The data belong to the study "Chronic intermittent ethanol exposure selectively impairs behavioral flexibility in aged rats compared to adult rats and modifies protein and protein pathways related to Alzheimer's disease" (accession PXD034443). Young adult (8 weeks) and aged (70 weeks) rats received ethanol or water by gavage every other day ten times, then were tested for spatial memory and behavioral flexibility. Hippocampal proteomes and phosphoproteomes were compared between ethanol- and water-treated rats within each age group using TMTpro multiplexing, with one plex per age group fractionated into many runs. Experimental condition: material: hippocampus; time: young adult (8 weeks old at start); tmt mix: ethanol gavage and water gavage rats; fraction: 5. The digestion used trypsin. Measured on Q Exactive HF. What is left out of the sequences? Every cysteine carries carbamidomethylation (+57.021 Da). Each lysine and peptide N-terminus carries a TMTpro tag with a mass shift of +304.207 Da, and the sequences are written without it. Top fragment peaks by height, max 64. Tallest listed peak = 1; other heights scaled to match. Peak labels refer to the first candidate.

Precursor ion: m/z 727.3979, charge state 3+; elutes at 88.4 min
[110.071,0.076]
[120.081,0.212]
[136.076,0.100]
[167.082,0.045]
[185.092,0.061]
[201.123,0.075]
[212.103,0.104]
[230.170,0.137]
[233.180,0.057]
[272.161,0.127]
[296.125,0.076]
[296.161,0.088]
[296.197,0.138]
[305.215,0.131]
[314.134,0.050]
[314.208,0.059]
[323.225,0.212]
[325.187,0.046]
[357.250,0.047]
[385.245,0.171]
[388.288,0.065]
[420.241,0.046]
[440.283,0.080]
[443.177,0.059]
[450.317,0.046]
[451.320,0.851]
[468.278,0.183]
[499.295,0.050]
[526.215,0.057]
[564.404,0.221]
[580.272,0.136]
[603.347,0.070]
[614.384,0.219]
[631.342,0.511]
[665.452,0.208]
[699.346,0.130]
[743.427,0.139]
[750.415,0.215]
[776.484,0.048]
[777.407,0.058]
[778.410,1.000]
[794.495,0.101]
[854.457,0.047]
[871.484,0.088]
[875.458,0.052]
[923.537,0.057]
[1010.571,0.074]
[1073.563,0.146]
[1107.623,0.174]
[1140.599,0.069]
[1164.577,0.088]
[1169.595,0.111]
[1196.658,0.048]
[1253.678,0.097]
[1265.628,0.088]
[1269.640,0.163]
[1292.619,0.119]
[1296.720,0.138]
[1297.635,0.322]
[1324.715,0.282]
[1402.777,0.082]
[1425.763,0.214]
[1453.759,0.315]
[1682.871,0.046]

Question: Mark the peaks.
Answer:
b3: 778.410
y1: 451.320
b2: 631.342
y2: 564.404
a3: 750.415
imm. F: 120.081
y3: 665.452
b1: 468.278
y7: 1107.623
b6: 1073.563
tag ion: 305.215
y4: 794.495
imm. Y: 136.076
int PPT: 296.161
y10: 1402.777
a1: 440.283
int PSE-H2O: 296.125
y6: 1010.571
a2: 603.347
int PS: 185.092
int PSEE: 443.177
y5: 923.537
b4: 875.458
int PSE: 314.134
y4-H2O: 776.484
int PS-H2O: 167.082

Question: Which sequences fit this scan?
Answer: YYFPPTPSEETLK
Match confidence: confident

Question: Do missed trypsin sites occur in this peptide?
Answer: Zero missed sites.

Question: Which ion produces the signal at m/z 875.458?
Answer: Peak m/z 875.458 -> b4: the first 4 residues (YYFP), charge 1+.

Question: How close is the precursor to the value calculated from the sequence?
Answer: theoretical_mz=727.3972; error=+0.9 ppm.

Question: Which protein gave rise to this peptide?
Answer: MAP7 domain-containing protein 2 (Map7d2, D4A4L4), residues 345 to 357.